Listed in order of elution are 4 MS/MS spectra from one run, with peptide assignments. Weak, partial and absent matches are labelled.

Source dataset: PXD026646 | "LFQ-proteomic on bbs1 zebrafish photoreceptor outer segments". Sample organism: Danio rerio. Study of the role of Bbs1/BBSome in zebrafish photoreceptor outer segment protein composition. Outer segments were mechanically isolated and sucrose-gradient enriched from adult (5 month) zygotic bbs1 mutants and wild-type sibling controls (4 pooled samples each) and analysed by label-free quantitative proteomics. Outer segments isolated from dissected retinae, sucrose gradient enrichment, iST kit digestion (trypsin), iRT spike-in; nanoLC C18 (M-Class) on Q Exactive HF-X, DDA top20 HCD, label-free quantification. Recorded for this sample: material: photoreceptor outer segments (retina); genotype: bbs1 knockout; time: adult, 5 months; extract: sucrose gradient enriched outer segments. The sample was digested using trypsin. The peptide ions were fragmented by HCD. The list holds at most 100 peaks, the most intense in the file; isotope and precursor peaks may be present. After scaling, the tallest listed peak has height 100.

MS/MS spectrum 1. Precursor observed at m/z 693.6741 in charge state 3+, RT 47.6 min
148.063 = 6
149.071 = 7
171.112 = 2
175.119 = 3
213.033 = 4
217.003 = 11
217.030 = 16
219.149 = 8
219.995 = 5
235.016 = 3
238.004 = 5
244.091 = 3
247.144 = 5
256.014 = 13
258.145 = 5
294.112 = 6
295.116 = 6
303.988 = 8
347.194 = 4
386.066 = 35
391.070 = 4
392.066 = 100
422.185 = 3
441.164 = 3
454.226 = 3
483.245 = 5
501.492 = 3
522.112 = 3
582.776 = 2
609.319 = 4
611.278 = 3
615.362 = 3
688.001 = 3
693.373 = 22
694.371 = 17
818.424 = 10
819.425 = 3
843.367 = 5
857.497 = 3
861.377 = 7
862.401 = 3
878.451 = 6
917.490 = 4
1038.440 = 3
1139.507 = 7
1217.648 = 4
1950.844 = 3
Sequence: HTADVSSYPLENAPIGHNR picked at isotope +1
How sure: strong, 90%
Chemical formula: C89H136N28O30
Marked peaks: 818.424 y15-18^2, 861.377 b8, 878.451 y8, 843.367 b8-18, 483.245 y4, 347.194 y6^2, 609.319 y11^2, 1217.648 y11, 175.119 y1, 422.185 b8-18^2, 611.278 b6

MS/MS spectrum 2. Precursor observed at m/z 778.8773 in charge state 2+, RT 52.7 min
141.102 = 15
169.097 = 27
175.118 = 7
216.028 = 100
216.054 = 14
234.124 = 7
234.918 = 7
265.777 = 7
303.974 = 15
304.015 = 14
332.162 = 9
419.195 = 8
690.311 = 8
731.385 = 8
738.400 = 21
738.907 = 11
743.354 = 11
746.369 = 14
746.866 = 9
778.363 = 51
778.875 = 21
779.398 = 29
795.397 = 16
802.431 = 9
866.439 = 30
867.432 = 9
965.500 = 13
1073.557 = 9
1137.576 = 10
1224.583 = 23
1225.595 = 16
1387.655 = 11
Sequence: APYSGDVASVM[+15.9949]SSIR picked at isotope +1
How sure: very strong, 99%
Chemical formula: C65H106N18O24S
Marked peaks: 866.439 y8, 169.097 b2, 1224.583 y12, 795.397 y7, 1225.595 y12 isotope, 141.102 a2, 965.500 y9, 1387.655 y13, 1137.576 y11, 332.162 b3, 1073.557 y11-64, 690.311 b7, 419.195 b4, 175.118 y1

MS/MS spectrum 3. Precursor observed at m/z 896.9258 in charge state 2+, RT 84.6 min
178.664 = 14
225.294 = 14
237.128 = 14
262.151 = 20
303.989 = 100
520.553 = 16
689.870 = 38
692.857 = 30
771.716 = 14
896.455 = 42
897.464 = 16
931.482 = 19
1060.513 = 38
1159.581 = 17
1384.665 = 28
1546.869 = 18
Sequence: YEDPGAVEGLAEALDSR picked at isotope +1
How sure: strong, 90%
Chemical formula: C76H118N20O30
Marked peaks: 1060.513 y10, 692.857 y14^2, 262.151 y2, 931.482 y9, 1159.581 y11

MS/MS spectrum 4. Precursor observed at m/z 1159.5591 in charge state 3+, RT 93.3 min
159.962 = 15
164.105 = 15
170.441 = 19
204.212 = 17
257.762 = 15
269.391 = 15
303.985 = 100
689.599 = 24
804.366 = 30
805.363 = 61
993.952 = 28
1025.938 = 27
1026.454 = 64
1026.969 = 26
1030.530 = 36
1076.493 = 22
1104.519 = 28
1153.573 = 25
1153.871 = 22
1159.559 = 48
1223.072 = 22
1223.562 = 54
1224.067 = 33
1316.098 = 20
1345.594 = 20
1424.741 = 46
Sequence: QGLYDRLPSPPVTPGM[+15.9949]EC[+57.0215]SGVIEAVGEEVTDR picked at isotope +2
How sure: weak, 60%
Alternatives: another sequence or form [weak, 40%]
Marked peaks: 805.363 y7, 1424.741 b13, 1030.530 b9, 1104.519 y10, 993.952 y19-64^2, 1025.938 y19^2, 1223.072 y23^2, 1076.493 y20^2